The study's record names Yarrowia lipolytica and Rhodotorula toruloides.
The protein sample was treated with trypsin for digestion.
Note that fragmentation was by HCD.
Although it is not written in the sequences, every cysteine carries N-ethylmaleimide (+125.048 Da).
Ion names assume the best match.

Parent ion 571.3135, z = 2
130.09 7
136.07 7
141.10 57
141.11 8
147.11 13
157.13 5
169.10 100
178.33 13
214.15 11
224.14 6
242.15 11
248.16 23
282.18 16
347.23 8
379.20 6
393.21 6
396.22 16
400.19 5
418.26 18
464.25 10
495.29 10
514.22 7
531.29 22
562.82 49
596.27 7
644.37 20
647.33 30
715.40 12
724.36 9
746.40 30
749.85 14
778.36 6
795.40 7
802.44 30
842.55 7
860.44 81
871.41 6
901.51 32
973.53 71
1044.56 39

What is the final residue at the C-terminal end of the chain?
Lysine, written K.

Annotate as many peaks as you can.
ion	m/z
y(1)	147.11
y(2)	248.16
y(3)	347.23
y(4)	418.26
y(6)	647.33
y(7)	746.40
y(8)	860.44
y(9)	973.53
y(10)	1044.56
b(2)	169.10
b(3)	282.18
b(4)	396.22
b(5)	495.29
b(7)	724.36
b(8)	795.40
y(1)-NH3	130.09
b(4)-NH3	379.20
b(8)-NH3	778.36
a(2)	141.10

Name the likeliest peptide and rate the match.
PAINVNDAVTK
Certainty: firm
Next best: none

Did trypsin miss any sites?
It has none.

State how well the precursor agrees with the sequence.
That is an error of -1.3 ppm, since the calculated m/z is 571.3142.